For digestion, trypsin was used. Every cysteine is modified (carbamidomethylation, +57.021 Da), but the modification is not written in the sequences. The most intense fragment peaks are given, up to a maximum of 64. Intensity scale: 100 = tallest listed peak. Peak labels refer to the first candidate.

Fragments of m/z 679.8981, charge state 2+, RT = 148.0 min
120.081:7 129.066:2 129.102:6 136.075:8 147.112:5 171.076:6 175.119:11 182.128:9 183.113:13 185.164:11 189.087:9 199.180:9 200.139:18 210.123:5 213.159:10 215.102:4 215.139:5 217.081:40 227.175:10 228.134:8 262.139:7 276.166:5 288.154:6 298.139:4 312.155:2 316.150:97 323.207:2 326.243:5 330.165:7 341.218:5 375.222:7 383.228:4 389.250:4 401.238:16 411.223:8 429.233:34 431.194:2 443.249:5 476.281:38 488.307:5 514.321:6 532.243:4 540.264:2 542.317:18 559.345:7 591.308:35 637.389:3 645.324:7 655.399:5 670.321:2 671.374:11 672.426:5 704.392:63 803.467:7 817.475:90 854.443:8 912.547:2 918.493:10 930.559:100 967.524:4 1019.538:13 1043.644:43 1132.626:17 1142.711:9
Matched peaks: no ion series assigned
Candidate: none found